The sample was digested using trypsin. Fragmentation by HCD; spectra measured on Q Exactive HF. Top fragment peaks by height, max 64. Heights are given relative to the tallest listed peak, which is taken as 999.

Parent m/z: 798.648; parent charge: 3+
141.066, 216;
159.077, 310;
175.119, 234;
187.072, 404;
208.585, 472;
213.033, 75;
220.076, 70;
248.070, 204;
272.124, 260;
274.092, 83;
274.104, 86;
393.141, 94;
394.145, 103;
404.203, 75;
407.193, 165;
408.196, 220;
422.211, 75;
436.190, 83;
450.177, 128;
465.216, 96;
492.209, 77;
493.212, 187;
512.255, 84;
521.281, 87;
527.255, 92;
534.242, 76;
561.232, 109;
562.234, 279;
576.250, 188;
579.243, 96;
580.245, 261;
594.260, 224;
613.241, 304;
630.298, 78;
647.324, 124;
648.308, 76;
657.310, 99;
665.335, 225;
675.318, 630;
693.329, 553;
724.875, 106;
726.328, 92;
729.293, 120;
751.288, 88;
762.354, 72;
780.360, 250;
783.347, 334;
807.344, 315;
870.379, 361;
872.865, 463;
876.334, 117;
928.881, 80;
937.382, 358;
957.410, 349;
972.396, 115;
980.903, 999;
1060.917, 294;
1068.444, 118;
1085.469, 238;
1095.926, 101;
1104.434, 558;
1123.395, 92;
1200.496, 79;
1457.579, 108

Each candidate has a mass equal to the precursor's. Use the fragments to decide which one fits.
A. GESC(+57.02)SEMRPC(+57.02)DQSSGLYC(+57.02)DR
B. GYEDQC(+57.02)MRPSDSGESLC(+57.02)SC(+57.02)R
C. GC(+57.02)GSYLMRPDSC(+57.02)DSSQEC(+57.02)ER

A

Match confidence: 99%
Annotated peaks:
a2	159.077
y1	175.119
b2	187.072
internal SC(+57.02)-CO	220.076
internal SC(+57.02)	248.070
b3	274.104
y3	450.177
y4	613.241
y5	726.328
y12 2+	729.293
y6	783.347
y13 2+	807.344
y7	870.379
y14 2+	872.865
y15-NH3 2+	928.881
y15 2+	937.382
y8	957.410
y16-NH3 2+	972.396
y16 2+	980.903
y17 2+	1060.917
y9-NH3	1068.444
y9	1085.469
y18-NH3 2+	1095.926
y18 2+	1104.434
y10	1200.496
y12	1457.579